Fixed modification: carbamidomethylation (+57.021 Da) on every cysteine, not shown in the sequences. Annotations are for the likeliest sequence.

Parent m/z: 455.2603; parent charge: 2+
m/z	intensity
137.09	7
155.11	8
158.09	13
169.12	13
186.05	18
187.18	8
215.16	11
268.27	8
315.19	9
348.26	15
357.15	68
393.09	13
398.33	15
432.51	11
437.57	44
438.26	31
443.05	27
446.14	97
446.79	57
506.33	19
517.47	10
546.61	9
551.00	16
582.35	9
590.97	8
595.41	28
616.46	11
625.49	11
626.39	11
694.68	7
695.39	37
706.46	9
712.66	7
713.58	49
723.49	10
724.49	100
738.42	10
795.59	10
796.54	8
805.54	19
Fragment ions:
155.11	y1 +K[Label:13C(6)15N(2)]
268.27	y2 +L
595.41	y5 +DLV
724.49	y6 +E
795.59	y7 +A
398.33	y7^2
186.05	b2 +NA
315.19	b3 +E
137.09	y1-18
706.46	y6-18
169.12	b2-17
738.42	b7-17
158.09	a2
446.14	precursor-18^2
Proposed peptide: NAEDLVLK[Label:13C(6)15N(2)]
Assignment confidence: near certain
Modified residues: a heavy SILAC label on K8
Cleavages seen: 5 of 7
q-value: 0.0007
Source protein: GTPase Obg (obg, A6QHI6)
Residues: 81-88
Taxon: Staphylococcus aureus
Residues the ladder does not order: D4-V6

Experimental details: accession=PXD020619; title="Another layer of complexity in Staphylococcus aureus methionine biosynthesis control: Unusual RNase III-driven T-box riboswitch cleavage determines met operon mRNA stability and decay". Taxon: Staphylococcus aureus subsp. aureus str. Newman. The protein sample was treated with trypsin for digestion. Fragments were measured at unit resolution, so match them within 0.5 m/z.